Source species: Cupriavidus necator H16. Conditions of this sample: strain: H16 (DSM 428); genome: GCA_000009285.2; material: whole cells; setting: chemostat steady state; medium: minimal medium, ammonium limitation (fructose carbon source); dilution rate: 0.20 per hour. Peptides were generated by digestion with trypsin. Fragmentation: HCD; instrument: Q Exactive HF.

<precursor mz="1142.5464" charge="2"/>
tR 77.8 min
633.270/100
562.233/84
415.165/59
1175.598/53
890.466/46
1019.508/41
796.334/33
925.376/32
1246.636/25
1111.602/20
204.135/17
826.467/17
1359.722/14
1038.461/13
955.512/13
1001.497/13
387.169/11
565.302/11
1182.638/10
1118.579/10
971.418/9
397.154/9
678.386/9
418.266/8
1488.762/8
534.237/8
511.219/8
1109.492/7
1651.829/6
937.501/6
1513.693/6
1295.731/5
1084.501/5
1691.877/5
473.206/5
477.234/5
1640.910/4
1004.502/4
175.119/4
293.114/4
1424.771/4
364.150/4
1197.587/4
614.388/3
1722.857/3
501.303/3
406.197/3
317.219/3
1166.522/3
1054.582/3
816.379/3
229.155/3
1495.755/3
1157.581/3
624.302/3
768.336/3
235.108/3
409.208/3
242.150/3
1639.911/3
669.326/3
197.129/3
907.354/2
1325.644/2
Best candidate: C(pyrocam)GTLFAYELAGVEPDIM(ox)TLGK 0.70
Fragment ions:
633.270/100 b6+
562.233/84 b5+
415.165/59 b4+
1175.598/53 y11+
890.466/46 y8+
1019.508/41 y9+
796.334/33 b7+
925.376/32 b8+
1246.636/25 y12+
1111.602/20 y11-CH4SO+
204.135/17 y2+
826.467/17 y8-CH4SO+
1359.722/14 y13+
1038.461/13 b9+
955.512/13 y9-CH4SO+
1001.497/13 y9-H2O+
387.169/11 a4+
565.302/11 y5+
1182.638/10 y12-CH4SO+
1118.579/10 y10+
971.418/9 n/a
397.154/9 b4-H2O+
678.386/9 y6+
418.266/8 y4+
1488.762/8 y14+
534.237/8 a5+
511.219/8 int. FAYE
1109.492/7 b10+
1651.829/6 y15+
937.501/6 n/a
1513.693/6 n/a
1295.731/5 n/a
1084.501/5 n/a
1691.877/5 n/a
473.206/5 int. PDIM(ox)
477.234/5 int. AYEL
1640.910/4 n/a
1004.502/4 n/a
175.119/4 n/a
293.114/4 int. YE
1424.771/4 y14-CH4SO+
364.150/4 int. AYE
1197.587/4 n/a
614.388/3 y6-CH4SO+
1722.857/3 y16+
501.303/3 y5-CH4SO+
406.197/3 int. YEL
317.219/3 y3+
1166.522/3 b11+
1054.582/3 y10-CH4SO+
816.379/3 n/a
229.155/3 n/a
1495.755/3 n/a
1157.581/3 y11-H2O+
624.302/3 n/a
768.336/3 a7+
235.108/3 int. AY
409.208/3 n/a
242.150/3 int. LAG
1639.911/3 n/a
669.326/3 n/a
197.129/3 n/a
907.354/2 n/a
1325.644/2 n/a